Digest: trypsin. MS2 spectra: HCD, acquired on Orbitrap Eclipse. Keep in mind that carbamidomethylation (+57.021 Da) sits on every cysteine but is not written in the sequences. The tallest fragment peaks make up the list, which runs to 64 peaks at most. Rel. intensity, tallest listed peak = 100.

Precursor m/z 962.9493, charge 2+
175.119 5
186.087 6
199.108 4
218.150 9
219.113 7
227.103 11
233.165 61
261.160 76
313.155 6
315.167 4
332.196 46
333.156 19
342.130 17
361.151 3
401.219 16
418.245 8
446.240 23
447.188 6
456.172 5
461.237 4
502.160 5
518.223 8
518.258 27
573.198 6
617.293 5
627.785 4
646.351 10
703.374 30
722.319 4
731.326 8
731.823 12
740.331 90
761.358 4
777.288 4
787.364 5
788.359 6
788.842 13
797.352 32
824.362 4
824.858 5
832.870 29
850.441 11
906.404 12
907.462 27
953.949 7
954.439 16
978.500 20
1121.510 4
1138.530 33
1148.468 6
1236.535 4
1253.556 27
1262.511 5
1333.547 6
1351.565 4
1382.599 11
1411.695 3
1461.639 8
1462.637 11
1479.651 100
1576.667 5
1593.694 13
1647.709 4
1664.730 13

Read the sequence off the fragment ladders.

The precursor at m/z 962.9493, charge 2+, has a neutral mass of 1923.884 Da.

y ladder as read from the C-terminus, with water plus a proton (19.018) as the base:
y2 218.150: +199.132 = possibly A + K (order not shown)
y4 461.237: +243.087 = possibly D + Q, or E + N, or G + W (order not shown)
y5 518.258: +57.021 = G
y6 646.351: +128.093 = K
y7 703.374: +57.023 = G
y8 850.441: +147.067 = F
y9 907.462: +57.021 = G
y10 978.500: +71.038 = A
y11 1138.530: +160.030 = C(+57.02)
y12 1253.556: +115.026 = D
y13 1382.599: +129.043 = E
y14 1479.651: +97.052 = P
y16 1664.730: +185.079 = possibly A + N, or G + Q (order not shown)
Beyond the last y ion, up to the whole peptide (MH+): 260.16 = possibly F + L/I (order not shown)

From a start of one proton (1.007), the b ions read from the N-terminal end:
b2 261.160: +260.153 = possibly F + L/I (order not shown)
b3 332.196: +71.036 = A
b4 446.240: +114.044 = N
b 787.364: +341.124 = an unread stretch
b 1593.694: +806.330 = an unread stretch
The whole peptide (MH+ - H2O) lies 313.19 above the last b ion, matching an unread stretch

Given the precursor mass, the b ion at 1593.694 and the y ion at 461.237 break bonds that are 129.03 apart: E
Given the precursor mass, the b ion at 1593.694 and the y ion at 218.150 break bonds that are 114.05 apart: N

Putting the steps together: <gap 260.153>ANPEDCAGFGKGEN<gap 199.132>. This is not a full sequence.

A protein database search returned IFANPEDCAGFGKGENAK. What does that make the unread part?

260.153 Da is IF, whose residues add up to 260.152.
199.132 Da is AK, whose residues add up to 199.132.
Its calculated mass is 1923.879 Da, and the precursor gives 1923.884.

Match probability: 0.99
Fragment matches: internal AN = 186.09; internal PE-CO = 199.11; y2 = 218.15; internal FA = 219.11; internal PE = 227.10; a2 = 233.17; b2 = 261.16; y3-NH3 = 315.17; b3 = 332.20; internal FAN = 333.16; internal PED = 342.13; a4 = 418.25; b4 = 446.24; internal NPED = 456.17; y4 = 461.24; internal PEDC = 502.16; y5 = 518.26; internal PEDCA = 573.20; y6 = 646.35; y7 = 703.37; y14-H2O^2 = 731.33; y14-NH3^2 = 731.82; y14^2 = 740.33; b7 = 787.36; b15-NH3^2 = 788.84; b15^2 = 797.35; y16-NH3^2 = 824.36; y16-NH3^2 13C = 824.86; y16^2 = 832.87; y8 = 850.44; y17^2 = 906.40; y9 = 907.46; precursor-H2O^2 = 953.95; precursor-NH3^2 = 954.44; y10 = 978.50; y11-NH3 = 1121.51; y11 = 1138.53; y12-NH3 = 1236.54; y12 = 1253.56; b12-NH3 = 1262.51; y13 = 1382.60; y14-H2O = 1461.64; y14-NH3 = 1462.64; y14 = 1479.65; b15-NH3 = 1576.67; b15 = 1593.69; y16-NH3 = 1647.71; y16 = 1664.73